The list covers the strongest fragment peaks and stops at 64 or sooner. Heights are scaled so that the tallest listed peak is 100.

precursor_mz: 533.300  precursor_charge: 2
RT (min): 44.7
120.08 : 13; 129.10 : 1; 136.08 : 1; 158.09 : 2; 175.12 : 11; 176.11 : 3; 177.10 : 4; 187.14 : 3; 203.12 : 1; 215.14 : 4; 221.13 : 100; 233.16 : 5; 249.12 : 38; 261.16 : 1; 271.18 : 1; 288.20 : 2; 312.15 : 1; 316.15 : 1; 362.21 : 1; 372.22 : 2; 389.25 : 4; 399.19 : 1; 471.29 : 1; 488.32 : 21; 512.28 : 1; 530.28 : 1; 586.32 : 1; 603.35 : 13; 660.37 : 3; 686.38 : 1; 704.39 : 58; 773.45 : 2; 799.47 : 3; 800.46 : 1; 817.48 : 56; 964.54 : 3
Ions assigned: 175.12 is y1+; 288.20 is y2+; 389.25 is y3+; 488.32 is y4+; 603.35 is y5+; 704.39 is y6+; 817.48 is y7+; 964.54 is y8+; 249.12 is b2+; 362.21 is b3+; 158.09 is y1-NH3+; 271.18 is y2-NH3+; 372.22 is y3-NH3+; 471.29 is y4-NH3+; 586.32 is y5-NH3+; 686.38 is y6-H2O+; 799.47 is y7-H2O+; 221.13 is a2+; 187.14 is internal IT-CO; 215.14 is internal IT; 233.16 is internal FI-CO; 261.16 is internal FI; 316.15 is internal TDV; 120.08 is immonium F
Hits:
- TFITDVTLR (0.99)
Mods: none; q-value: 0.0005; Species: Legionella pneumophila; Residues the ladder does not order: none

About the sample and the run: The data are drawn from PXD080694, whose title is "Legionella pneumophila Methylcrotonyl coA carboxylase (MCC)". Organisms in this study: Legionella pneumophila subsp. pneumophila and Legionella pneumophila subsp. pneumophila str. Philadelphia 1. Endogenous methylcrotonyl-CoA carboxylase from Legionella pneumophila was purified by affinity chromatography and resolved by SDS-PAGE. Excised gel bands were analysed by mass spectrometry to confirm the protein components identified in the cryo-EM structure. Conditions of this sample: strain: Philadelphia 1 (ATCC 33152); extract: StrepXT affinity purification, SDS-PAGE gel band. Proteolysis was carried out with trypsin. These spectra were measured on Orbitrap Exploris 240.